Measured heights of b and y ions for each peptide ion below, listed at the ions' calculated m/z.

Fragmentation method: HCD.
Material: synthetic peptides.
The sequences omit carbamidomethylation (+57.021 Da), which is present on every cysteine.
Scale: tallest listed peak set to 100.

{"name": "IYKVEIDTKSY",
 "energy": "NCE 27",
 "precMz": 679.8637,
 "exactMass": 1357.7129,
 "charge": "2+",
 "ions": [[182.081,10,"y1"],[269.113,48,"y2"],[277.155,37,"b2"],[397.208,9,"y3"],[405.250,27,"b3"],[498.256,40,"y4"],[504.318,51,"b4"],[541.790,100,"y9++"],[545.811,19,"b9++"],[589.327,32,"b10++"],[613.283,25,"y5"],[623.322,59,"y10++"],[633.361,23,"b5"],[726.367,29,"y6"],[746.445,21,"b6"],[855.409,87,"y7"],[861.472,34,"b7"],[954.478,99,"y8"],[962.519,30,"b8"],[1082.573,61,"y9"],[1090.614,30,"b9"]]}

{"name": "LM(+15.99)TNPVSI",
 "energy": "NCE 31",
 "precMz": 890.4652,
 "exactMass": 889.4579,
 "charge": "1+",
 "ions": [[219.134,13,"y2"],[261.127,84,"b2"],[318.202,3,"y3"],[362.174,17,"b3"],[415.255,100,"y4"],[476.217,56,"b4"],[529.298,6,"y5"],[573.270,19,"b5"],[630.346,4,"y6"],[672.339,21,"b6"],[759.371,8,"b7"]]}

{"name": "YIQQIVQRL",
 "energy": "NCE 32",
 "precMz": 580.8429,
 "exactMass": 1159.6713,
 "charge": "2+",
 "ions": [[277.155,16,"b2"],[288.203,13,"y2"],[314.711,1,"y5++"],[405.213,12,"b3"],[416.262,26,"y3"],[442.769,2,"y7++"],[515.330,52,"y4"],[533.272,6,"b4"],[628.414,44,"y5"],[646.356,2,"b5"],[756.473,65,"y6"],[884.531,100,"y7"],[997.615,7,"y8"]]}

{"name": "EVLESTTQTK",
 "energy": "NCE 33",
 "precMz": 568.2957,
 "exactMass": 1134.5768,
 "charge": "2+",
 "ions": [[147.113,4,"y1"],[229.118,47,"b2"],[248.160,15,"y2"],[342.202,5,"b3"],[376.219,11,"y3"],[454.240,2,"y8++"],[471.245,1,"b4"],[477.267,21,"y4"],[578.314,21,"y5"],[665.346,100,"y6"],[794.389,67,"y7"],[907.473,60,"y8"],[1006.542,1,"y9"]]}

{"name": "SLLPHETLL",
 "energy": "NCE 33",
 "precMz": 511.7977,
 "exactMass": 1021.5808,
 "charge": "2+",
 "ions": [[132.102,65,"y1"],[201.123,100,"b2"],[245.186,14,"y2"],[314.207,6,"b3"],[548.319,3,"b5"],[612.335,30,"y5"],[677.362,9,"b6"],[709.388,60,"y6"],[778.409,36,"b7"],[822.472,38,"y7"],[891.493,12,"b8"]]}

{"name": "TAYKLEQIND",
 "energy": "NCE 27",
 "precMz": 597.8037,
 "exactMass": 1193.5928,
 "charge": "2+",
 "ions": [[134.045,8,"y1"],[173.092,66,"b2"],[248.088,100,"y2"],[336.155,9,"b3"],[361.172,16,"y3"],[417.721,26,"b7++"],[464.250,6,"b4"],[474.263,6,"b8++"],[489.230,8,"y4"],[511.761,2,"y8++"],[531.285,7,"b9++"],[577.334,15,"b5"],[618.273,2,"y5"],[706.377,22,"b6"],[731.357,2,"y6"],[834.436,66,"b7"],[859.452,9,"y7"],[947.520,45,"b8"],[1022.515,29,"y8"],[1061.563,1,"b9"],[1093.552,2,"y9"]]}

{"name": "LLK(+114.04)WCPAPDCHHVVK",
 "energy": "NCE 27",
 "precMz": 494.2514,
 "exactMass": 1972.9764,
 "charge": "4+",
 "ions": [[147.113,10,"y1"],[173.128,2,"y3++"],[227.175,9,"b2"],[246.181,7,"y2"],[328.200,3,"b4++"],[331.164,2,"y8+++"],[345.250,2,"y3"],[387.194,8,"y10+++"],[390.203,7,"y6++"],[408.215,9,"b5++"],[440.538,2,"y11+++"],[447.716,3,"y7++"],[456.742,1,"b6++"],[469.313,7,"b3"],[482.309,3,"y4"],[492.260,2,"b7++"],[496.243,100,"y8++"],[531.761,10,"y9++"],[580.287,46,"y10++"],[583.277,6,"y13+++"],[619.367,3,"y5"],[620.971,3,"y14+++"],[655.393,5,"b4"],[660.303,4,"y11++"],[779.398,5,"y6"],[815.423,8,"b5"],[894.425,5,"y7"],[991.478,16,"y8"],[1062.515,1,"y9"]]}

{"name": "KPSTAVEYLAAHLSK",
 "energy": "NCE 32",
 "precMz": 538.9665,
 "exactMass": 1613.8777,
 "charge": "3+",
 "ions": [[147.113,5,"y1"],[226.155,4,"b2"],[234.145,10,"y2"],[242.648,3,"y4++"],[278.166,6,"y5++"],[292.674,2,"b6++"],[313.685,10,"y6++"],[347.229,11,"y3"],[370.227,14,"y7++"],[438.727,4,"b8++"],[451.758,10,"y8++"],[484.288,18,"y4"],[485.272,24,"b5"],[495.269,2,"b9++"],[516.280,3,"y9++"],[530.787,2,"b10++"],[555.325,34,"y5"],[584.340,29,"b6"],[626.362,100,"y6"],[634.835,6,"b12++"],[651.856,2,"y12++"],[691.377,2,"b13++"],[695.372,9,"y13++"],[713.383,69,"b7"],[734.893,5,"b14++"],[739.446,41,"y7"],[743.899,18,"y14++"],[876.446,51,"b8"],[902.509,23,"y8"],[989.530,6,"b9"],[1031.552,12,"y9"],[1060.567,1,"b10"],[1130.620,3,"y10"],[1131.604,6,"b11"],[1201.658,2,"y11"],[1302.705,1,"y12"]]}

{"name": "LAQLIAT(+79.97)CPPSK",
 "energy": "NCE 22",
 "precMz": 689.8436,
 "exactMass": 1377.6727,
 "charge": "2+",
 "ions": [[147.113,5,"y1"],[185.128,9,"b2"],[313.187,56,"b3"],[331.198,5,"y3"],[426.271,73,"b4"],[428.250,66,"y4"],[539.355,58,"b5"],[588.281,22,"y5"],[597.783,52,"y10++"],[610.392,23,"b6"],[633.302,16,"y11++"],[769.295,38,"y6"],[840.332,100,"y7"],[951.437,10,"b8"],[953.416,71,"y8"],[1066.500,48,"y9"]]}

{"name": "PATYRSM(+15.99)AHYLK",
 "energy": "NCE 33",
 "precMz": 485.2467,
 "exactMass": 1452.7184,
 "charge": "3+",
 "ions": [[147.113,100,"y1"],[169.097,7,"b2"],[260.197,24,"y2"],[270.145,4,"b3"],[280.663,16,"y4++"],[316.182,12,"y5++"],[338.674,13,"b6++"],[389.699,6,"y6++"],[412.192,3,"b7++"],[423.260,43,"y3"],[433.208,18,"b4"],[447.711,2,"b8++"],[516.240,78,"b9++"],[560.319,39,"y4"],[589.309,69,"b5"],[597.772,33,"b10++"],[631.356,51,"y5"],[643.322,11,"y10++"],[654.314,13,"b11++"],[676.341,34,"b6"],[778.392,14,"y6"],[823.377,12,"b7"],[865.424,18,"y7"],[894.414,23,"b8"],[1031.473,4,"b9"]]}

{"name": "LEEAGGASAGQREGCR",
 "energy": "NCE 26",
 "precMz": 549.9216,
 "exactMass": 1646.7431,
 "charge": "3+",
 "ions": [[243.134,28,"b2"],[372.177,7,"b3"],[431.701,1,"y7++"],[443.214,3,"b4"],[467.220,2,"y8++"],[510.736,6,"y9++"],[546.254,4,"y10++"],[574.765,9,"y11++"],[603.276,42,"y12++"],[638.794,40,"y13++"],[703.315,100,"y14++"],[767.837,18,"y15++"]]}

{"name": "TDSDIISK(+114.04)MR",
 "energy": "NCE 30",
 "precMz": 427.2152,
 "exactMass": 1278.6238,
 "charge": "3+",
 "ions": [[175.119,15,"y1"],[217.082,17,"b2"],[304.114,4,"b3"],[306.159,15,"y2"],[318.168,3,"y4++"],[374.710,1,"y5++"],[419.141,33,"b4"],[532.225,9,"b5"],[548.297,15,"y3"],[635.329,100,"y4"],[748.413,26,"y5"],[861.497,4,"y6"],[976.524,1,"y7"]]}

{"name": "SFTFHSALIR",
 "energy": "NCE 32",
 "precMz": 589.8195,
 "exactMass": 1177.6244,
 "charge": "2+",
 "ions": [[175.119,25,"y1"],[235.108,44,"b2"],[288.203,5,"y2"],[336.155,27,"b3"],[348.711,66,"y6++"],[401.287,7,"y3"],[422.245,22,"y7++"],[472.324,20,"y4"],[472.769,45,"y8++"],[483.224,1,"b4"],[546.303,13,"y9++"],[559.356,100,"y5"],[620.283,7,"b5"],[696.415,100,"y6"],[707.315,4,"b6"],[778.352,4,"b7"],[843.484,49,"y7"],[891.436,5,"b8"],[944.531,58,"y8"],[1004.520,2,"b9"]]}